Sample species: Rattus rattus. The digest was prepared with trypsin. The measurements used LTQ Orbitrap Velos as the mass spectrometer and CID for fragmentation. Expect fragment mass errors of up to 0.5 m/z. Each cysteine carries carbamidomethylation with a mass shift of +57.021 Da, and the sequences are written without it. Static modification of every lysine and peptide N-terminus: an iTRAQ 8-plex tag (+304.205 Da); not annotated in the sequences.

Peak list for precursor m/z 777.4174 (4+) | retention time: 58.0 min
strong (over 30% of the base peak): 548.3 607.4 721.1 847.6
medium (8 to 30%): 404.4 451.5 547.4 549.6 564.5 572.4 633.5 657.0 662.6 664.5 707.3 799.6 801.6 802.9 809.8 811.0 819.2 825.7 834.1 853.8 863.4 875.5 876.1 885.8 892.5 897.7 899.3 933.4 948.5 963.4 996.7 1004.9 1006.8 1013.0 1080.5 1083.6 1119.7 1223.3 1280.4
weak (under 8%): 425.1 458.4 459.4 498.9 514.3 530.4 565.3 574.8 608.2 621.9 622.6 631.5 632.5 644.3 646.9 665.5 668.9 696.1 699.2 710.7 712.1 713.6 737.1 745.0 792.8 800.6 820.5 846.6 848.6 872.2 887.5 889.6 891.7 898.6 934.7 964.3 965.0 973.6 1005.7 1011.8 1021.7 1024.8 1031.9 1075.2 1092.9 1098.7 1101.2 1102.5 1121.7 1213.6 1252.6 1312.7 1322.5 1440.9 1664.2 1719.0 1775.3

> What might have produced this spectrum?
LFPHEVADVQPVLDM(ox)FTGQNPK
Match confidence: near certain

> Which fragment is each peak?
{"451.5": "y1", "547.4": "b2-H2O", "548.3": "y2", "607.4": "b8^2+", "657.0": "b9^2+", "662.6": "y3 or b3", "721.1": "b10^2+", "799.6": "b4", "800.6": "b4 isotope", "819.2": "b12^2+", "834.1": "y12^2+", "847.6": "y5", "848.6": "y5 isotope", "875.5": "b13^2+", "933.4": "b14^2+", "948.5": "y6", "1006.8": "b15^2+", "1080.5": "b16^2+", "1098.7": "b7", "1223.3": "y19^2+ or b19^2+", "1280.4": "b20^2+", "1440.9": "b10"}

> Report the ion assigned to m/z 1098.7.
The ion observed at m/z 1098.7 is b7. It represents the first 7 residues (LFPHEVA), charge 1+.